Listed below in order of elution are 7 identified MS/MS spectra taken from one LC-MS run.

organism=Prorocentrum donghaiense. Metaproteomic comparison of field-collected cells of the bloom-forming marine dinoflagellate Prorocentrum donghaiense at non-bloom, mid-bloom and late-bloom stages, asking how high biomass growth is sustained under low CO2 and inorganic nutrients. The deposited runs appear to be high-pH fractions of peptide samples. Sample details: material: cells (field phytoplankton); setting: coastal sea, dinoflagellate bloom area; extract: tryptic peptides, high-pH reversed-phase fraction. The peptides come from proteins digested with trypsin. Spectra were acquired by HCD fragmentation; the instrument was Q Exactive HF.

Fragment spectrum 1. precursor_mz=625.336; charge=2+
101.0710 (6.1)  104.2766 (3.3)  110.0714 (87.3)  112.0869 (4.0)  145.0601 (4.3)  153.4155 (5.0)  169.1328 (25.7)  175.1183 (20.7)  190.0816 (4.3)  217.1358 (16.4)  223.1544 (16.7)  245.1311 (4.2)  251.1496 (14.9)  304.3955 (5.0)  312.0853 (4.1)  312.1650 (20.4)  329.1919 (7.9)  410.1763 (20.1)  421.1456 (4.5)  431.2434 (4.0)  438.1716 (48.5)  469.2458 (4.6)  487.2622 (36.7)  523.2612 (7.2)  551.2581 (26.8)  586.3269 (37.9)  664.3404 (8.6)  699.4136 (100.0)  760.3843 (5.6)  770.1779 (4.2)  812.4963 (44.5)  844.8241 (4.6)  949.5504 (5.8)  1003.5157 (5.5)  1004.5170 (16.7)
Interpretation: DGQHIIVGTPGR
How sure: very high
Interpreted peaks:
Imm-Q: 101.0710
Imm-H: 110.0714
Imm-R-NH3: 112.0869
a2+: 145.0601
y1+: 175.1183
HI-CO internal: 223.1544
HI internal: 251.1496
y3-NH3+: 312.1650
y3+: 329.1919
a4+: 410.1763
b4-NH3+: 421.1456
b4+: 438.1716
y5-H2O+: 469.2458
y5+: 487.2622
a5+: 523.2612
b5+: 551.2581
y6+: 586.3269
b6+: 664.3404
y7+: 699.4136
y8+: 812.4963
y9+: 949.5504

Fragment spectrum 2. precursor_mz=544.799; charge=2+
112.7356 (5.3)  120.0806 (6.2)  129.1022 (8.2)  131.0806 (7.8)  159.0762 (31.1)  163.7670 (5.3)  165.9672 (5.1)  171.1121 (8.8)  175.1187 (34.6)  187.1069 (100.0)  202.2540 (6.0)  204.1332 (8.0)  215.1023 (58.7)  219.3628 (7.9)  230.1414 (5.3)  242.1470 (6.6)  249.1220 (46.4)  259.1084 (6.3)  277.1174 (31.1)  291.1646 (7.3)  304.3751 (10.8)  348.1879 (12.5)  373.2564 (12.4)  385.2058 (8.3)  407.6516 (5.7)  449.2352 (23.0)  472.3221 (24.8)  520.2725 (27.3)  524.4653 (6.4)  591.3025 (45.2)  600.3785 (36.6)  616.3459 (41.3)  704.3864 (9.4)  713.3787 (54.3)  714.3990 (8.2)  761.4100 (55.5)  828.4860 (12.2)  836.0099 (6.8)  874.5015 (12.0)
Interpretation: DVIGIAATGSGK
How sure: very high
Interpreted peaks:
y1-H2O+: 129.1022
TG-CO internal: 131.0806
TG internal: 159.0762
IG internal: 171.1121
a2+: 187.1069
y2+: 204.1332
b2+: 215.1023
GIA internal: 242.1470
y3+: 291.1646
y4+: 348.1879
b4+: 385.2058
y5+: 449.2352
y6+: 520.2725
y7+: 591.3025
y8+: 704.3864
y9+: 761.4100
y10+: 874.5015

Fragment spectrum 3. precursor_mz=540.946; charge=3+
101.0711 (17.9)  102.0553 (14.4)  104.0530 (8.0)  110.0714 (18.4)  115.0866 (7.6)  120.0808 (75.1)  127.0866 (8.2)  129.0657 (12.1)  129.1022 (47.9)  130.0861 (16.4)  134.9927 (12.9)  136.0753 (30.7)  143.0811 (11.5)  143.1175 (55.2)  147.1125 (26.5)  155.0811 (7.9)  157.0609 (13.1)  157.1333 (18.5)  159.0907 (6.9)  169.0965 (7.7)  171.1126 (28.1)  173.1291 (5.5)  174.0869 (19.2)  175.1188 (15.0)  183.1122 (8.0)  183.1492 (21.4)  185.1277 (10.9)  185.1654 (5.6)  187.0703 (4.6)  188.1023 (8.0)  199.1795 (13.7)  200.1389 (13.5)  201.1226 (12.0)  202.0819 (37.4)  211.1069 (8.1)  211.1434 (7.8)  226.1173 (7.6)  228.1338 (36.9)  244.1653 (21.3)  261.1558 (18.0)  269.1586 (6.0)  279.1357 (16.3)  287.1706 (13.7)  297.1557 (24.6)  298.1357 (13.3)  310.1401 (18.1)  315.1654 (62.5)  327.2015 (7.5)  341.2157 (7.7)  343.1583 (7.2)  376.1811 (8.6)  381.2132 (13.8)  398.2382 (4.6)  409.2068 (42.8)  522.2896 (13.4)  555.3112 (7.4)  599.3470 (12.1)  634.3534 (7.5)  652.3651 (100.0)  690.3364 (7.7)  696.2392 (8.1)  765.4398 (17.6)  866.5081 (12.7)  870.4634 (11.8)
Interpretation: AVVQVFEGTSNIDNK
How sure: high
Interpreted peaks:
Imm-Q: 101.0711
Imm-E: 102.0553
Imm-F: 120.0808
y1-H2O+: 129.1022
y1-NH3+: 130.0861
a2+: 143.1175
y1+: 147.1125
b2+: 171.1126
y2+: 261.1558
SNI-H2O internal: 297.1557
SNI internal: 315.1654
VVQ internal: 327.2015
NID internal: 343.1583
y3+: 376.1811
b4-NH3+: 381.2132
b4+: 398.2382
y6+: 690.3364

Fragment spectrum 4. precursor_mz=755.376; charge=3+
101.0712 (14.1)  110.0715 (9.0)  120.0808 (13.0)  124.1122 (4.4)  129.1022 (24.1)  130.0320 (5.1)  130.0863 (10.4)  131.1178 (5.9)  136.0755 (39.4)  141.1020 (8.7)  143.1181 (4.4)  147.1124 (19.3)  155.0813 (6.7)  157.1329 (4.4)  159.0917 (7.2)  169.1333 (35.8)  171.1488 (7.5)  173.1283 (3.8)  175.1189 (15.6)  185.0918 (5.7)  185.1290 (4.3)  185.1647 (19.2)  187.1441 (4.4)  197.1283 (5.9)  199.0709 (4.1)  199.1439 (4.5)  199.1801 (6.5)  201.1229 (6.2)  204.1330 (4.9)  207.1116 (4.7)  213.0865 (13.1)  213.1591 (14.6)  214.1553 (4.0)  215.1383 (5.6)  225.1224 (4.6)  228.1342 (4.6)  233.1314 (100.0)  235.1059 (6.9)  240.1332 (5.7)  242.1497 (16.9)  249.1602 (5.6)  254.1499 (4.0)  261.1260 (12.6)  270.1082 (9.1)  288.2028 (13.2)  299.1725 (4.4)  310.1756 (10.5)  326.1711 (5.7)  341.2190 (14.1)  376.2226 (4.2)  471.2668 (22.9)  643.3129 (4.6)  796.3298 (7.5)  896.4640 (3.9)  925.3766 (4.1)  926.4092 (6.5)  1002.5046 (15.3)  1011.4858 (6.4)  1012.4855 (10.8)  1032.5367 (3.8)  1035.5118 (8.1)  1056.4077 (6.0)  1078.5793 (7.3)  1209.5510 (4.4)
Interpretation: M(+15.99)IPDLTVIRPADGNETSGAYK
How sure: high
Interpreted peaks:
y1-H2O+: 129.1022
y1-NH3+: 130.0863
Imm-Y: 136.0755
y1+: 147.1124
b2-CH4SO+: 197.1283
a2+: 233.1314
b2+: 261.1260
y2+: 310.1756
IPD internal: 326.1711
y17++: 896.4640
y19++: 1002.5046

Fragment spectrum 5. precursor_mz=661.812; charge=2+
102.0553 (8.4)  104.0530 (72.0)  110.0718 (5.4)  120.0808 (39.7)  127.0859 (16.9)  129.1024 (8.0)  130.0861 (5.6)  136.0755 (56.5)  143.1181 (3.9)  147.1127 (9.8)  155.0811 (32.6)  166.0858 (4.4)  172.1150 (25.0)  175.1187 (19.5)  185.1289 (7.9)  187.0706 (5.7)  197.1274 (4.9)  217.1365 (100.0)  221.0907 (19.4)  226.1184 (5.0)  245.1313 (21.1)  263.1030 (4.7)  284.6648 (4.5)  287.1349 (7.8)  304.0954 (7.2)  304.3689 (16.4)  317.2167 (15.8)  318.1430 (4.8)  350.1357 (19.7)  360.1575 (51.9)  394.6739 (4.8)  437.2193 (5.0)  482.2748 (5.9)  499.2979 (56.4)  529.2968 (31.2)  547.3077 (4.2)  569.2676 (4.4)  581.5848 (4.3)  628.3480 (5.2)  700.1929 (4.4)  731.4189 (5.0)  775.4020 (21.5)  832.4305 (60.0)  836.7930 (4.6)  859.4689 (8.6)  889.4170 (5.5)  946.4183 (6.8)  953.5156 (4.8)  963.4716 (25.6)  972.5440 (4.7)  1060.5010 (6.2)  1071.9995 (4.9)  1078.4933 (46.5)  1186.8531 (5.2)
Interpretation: MLDMGFEPQVR
How sure: very high
Interpreted peaks:
Imm-E: 102.0553
Imm-M: 104.0530
Imm-F: 120.0808
y1+: 175.1187
a2+: 217.1365
PQ internal: 226.1184
b2+: 245.1313
DMG internal: 304.0954
b3+: 360.1575
y4-NH3+: 482.2748
y4+: 499.2979
y6+: 775.4020
y7+: 832.4305
y8+: 963.4716
y9+: 1078.4933

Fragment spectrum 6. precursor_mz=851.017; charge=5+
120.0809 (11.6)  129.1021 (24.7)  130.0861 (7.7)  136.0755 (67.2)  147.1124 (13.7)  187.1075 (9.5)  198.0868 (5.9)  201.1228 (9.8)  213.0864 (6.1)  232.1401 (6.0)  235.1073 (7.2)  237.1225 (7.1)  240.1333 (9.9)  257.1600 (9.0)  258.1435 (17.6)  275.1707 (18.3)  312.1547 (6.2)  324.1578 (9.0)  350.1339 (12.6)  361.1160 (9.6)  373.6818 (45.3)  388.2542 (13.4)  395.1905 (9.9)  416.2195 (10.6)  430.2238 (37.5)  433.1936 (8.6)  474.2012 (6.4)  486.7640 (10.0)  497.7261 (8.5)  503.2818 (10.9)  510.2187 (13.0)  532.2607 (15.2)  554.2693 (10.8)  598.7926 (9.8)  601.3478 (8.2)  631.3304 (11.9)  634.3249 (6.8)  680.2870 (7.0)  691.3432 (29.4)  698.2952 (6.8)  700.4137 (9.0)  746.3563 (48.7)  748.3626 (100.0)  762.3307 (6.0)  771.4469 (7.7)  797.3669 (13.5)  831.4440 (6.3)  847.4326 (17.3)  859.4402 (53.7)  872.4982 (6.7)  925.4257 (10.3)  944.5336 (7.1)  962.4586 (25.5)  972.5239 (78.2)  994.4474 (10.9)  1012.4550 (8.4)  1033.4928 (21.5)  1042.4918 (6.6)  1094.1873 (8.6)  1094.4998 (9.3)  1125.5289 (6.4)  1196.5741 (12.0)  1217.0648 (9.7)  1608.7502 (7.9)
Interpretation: HSHAVVDILPPEADSTVQSLAMSEKPDVTYADVGGMDIQK
How sure: high
Interpreted peaks:
y1-H2O+: 129.1021
y1-NH3+: 130.0861
Imm-Y: 136.0755
y1+: 147.1124
TV internal: 201.1228
PD internal: 213.0864
YA internal: 235.1073
y2-H2O+: 257.1600
y2-NH3+: 258.1435
y2+: 275.1707
PDV internal: 312.1547
YAD internal: 350.1339
GGMD internal: 361.1160
b7++: 373.6818
y3+: 388.2542
PPEA internal: 395.1905
b8++: 430.2238
b4+: 433.1936
b9++: 486.7640
y4+: 503.2818
PPEAD internal: 510.2187
b5+: 532.2607
b6+: 631.3304
y5+: 634.3249
y6+: 691.3432
b7+: 746.3563
y7+: 748.3626
a8+: 831.4440
y8+: 847.4326
b8+: 859.4402
a9+: 944.5336
y9+: 962.4586
b9+: 972.5239
y10+: 1033.4928
y19++: 1042.4918
y15+: 1608.7502

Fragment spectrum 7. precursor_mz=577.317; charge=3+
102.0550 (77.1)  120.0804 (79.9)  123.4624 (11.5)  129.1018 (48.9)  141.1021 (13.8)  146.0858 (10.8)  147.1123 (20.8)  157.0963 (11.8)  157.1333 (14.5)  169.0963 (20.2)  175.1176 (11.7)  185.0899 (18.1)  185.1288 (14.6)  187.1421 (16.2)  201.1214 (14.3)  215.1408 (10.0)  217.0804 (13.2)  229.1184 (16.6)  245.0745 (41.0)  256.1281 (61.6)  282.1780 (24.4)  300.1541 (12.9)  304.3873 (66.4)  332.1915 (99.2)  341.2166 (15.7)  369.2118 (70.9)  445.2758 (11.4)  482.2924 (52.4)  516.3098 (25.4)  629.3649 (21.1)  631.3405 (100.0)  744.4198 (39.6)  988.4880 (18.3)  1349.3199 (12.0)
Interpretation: SPAIIFIDELDAIGQK
How sure: very high
Interpreted peaks:
Imm-E: 102.0550
Imm-F: 120.0804
y1-H2O+: 129.1018
PA-CO internal: 141.1021
y1+: 147.1123
a2+: 157.0963
AI-CO internal: 157.1333
PA internal: 169.0963
b2+: 185.0899
AI internal: 185.1288
ID-CO internal: 201.1214
DE-CO internal: 217.0804
ID internal: 229.1184
DE internal: 245.0745
b3+: 256.1281
PAI internal: 282.1780
LDA internal: 300.1541
y3+: 332.1915
a4+: 341.2166
b4+: 369.2118
y4+: 445.2758
b5+: 482.2924
y5+: 516.3098
b6+: 629.3649
y6+: 631.3405
y7+: 744.4198
y9+: 988.4880